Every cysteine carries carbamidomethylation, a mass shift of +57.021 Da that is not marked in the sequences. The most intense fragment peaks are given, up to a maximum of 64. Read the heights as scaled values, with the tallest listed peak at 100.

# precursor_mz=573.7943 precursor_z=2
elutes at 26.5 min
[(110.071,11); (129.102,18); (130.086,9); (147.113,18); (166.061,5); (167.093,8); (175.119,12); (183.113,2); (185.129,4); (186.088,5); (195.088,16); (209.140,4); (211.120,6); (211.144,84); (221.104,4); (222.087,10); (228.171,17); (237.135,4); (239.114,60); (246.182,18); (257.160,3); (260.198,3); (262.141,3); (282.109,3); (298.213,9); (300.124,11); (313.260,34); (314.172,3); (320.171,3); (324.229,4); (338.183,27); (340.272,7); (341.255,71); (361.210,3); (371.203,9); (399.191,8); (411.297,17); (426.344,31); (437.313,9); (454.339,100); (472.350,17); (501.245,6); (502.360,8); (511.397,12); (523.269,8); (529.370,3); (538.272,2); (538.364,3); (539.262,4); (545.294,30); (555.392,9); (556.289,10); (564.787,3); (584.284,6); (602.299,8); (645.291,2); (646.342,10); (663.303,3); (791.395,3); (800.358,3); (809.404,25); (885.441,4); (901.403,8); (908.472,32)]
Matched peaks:
ion	m/z
y1 +K	147.113
y2 +V	246.182
y3 +D	361.210
y5 +PS	545.294
y6 +T	646.342
y7 +Y	809.404
y8 +V	908.472
y9++ +H	523.269
b2 +TH	239.114
b3 +V	338.183
b4 +Y	501.245
b5 +T	602.299
b8 +PSD	901.403
y1-H2O	129.102
y1-NH3	130.086
y2-H2O	228.171
y7-H2O	791.395
b2-H2O	221.104
b3-H2O	320.171
b5-H2O	584.284
a2	211.120
parent-H2O++	564.787
internal PSDV	399.191
Imm-H	110.071
Possible peptides: {"THVYTPSDVK": "high, 99%"}
Mods: none; Molecular formula: C51H79N13O17; Theoretical neutral mass: 1145.5717 Da; Mass error: +2.1 ppm; Protein: Beta-hexosaminidase (hexb, A0A8M2BJ34); Position in protein: 246-255; Protein's organism: Danio rerio; Precursor neutral mass: 1145.574 Da; Stretches of unproven order: P6-S7

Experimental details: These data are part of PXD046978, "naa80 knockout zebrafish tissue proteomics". Organism of origin: Danio rerio. Sample conditions: material: gut; genotype: wild type. Peptides were generated by digestion with trypsin. Fragmentation by HCD; spectra measured on Orbitrap Exploris 480.